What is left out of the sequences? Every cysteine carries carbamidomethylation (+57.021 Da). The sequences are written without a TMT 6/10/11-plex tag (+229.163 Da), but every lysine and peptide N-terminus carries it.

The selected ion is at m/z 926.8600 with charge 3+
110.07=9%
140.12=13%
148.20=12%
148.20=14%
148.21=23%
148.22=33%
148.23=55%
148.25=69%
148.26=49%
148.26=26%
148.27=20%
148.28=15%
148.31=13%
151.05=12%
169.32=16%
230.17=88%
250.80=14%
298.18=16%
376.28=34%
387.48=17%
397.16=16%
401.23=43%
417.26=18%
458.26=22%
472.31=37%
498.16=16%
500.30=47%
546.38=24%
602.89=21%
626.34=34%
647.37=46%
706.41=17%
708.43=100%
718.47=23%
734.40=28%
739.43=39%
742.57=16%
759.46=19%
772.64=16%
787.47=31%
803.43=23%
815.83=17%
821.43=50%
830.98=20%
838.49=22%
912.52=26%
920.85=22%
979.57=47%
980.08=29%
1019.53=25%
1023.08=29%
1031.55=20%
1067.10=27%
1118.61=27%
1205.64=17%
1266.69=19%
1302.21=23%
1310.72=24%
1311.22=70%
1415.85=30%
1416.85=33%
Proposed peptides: {"GNVFSSPTVSGTPNKETAGLK": "99%"}
Mods: only the fixed ones
Calculated monoisotopic mass: 2777.5532 Da
Share of listed intensity explained: 50%
Bonds covered: 13 of 20
Residues the ladder does not order: G1-N2, P7-T8, G11-T12, P13-N14, K15-E16, T17-A18, G19-L20
Explained peaks:
intact tag	230.17
internal-PTV	298.18
y1	376.28
b2	401.23
a3	472.31
b3	500.30
y3	546.38
y7++	602.89
b4	647.37
a5	706.41
y9++	708.43
y5	718.47
b5	734.40
y11++	787.47
b6-H2O	803.43
b6	821.43
y12++	830.98
parent-H2O+++	920.85
y15++	979.57
b8	1019.53
y16++	1023.08
b9	1118.61
b10	1205.64
y9	1415.85
y9 M+1	1416.85

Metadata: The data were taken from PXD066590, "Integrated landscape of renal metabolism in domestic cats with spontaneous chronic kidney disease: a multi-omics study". The sample was obtained from Felis catus. The sample: material: kidney medulla. Enzymatic digestion was performed using trypsin. These spectra were measured on Orbitrap Fusion Lumos.